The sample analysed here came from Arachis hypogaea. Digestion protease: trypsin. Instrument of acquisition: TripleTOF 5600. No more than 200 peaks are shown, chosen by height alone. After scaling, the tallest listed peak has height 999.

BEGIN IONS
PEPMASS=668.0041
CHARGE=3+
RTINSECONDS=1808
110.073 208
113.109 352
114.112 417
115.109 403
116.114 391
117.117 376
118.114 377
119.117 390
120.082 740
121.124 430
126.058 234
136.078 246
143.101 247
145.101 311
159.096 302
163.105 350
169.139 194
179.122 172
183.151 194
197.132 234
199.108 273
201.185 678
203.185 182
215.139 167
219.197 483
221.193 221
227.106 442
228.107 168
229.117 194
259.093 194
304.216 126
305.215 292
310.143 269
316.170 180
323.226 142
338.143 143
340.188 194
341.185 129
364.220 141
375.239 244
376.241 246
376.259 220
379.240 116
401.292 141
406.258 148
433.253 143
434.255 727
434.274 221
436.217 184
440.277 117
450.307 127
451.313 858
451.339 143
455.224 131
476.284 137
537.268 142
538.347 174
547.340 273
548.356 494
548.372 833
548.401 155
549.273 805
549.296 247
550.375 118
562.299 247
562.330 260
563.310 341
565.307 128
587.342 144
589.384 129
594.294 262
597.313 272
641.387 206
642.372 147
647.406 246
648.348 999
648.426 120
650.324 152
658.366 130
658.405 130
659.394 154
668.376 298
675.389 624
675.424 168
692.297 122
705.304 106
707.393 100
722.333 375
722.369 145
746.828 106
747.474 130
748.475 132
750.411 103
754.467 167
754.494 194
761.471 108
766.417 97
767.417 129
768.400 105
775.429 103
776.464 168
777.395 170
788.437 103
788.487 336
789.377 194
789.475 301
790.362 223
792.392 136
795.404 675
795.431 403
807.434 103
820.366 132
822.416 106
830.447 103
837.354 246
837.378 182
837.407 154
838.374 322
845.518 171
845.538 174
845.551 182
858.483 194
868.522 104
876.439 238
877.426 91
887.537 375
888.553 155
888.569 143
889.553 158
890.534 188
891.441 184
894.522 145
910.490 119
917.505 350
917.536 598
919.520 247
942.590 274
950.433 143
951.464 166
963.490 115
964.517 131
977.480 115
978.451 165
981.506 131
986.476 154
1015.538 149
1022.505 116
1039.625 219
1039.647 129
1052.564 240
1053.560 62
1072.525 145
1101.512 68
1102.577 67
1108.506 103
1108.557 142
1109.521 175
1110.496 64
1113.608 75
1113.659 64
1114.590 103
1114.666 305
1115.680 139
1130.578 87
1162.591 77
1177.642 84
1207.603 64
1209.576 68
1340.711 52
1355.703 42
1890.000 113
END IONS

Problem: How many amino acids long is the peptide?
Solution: The peptide is 16 residues long.

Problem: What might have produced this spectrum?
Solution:
1. [iTRAQ8plex]-EDVFVSAIDQGTSSSR (high)

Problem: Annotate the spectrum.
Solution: 436.217 = y(4) | 537.268 = y(5) | 594.294 = y(6) | 722.333 = y(7) | 837.378 = y(8) | 1207.603 = y(12) | 434.255 = b(1) | 549.273 = b(2) | 648.348 = b(3) | 795.431 = b(4) | 981.506 = b(6) | 1052.564 = b(7) | 777.395 = b(4)-18 | 406.258 = a(1) | 305.215 = whole tag | 113.109 = reporter ion | 114.112 = reporter ion | 115.109 = reporter ion | 116.114 = reporter ion | 117.117 = reporter ion | 118.114 = reporter ion | 119.117 = reporter ion | 1053.560 = b(7)+i

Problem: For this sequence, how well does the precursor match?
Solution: Expected m/z 668.0059; deviation -2.6 ppm.

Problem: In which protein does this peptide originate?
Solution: glycerol kinase (Ahy_A09g045737, A0A445BN08), residues 4 to 19.

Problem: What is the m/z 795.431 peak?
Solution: m/z 795.431: b(4), the first 4 residues (EDVF), charge 1+.

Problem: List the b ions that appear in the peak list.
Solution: b1, b2, b3, b4, b6 and b7.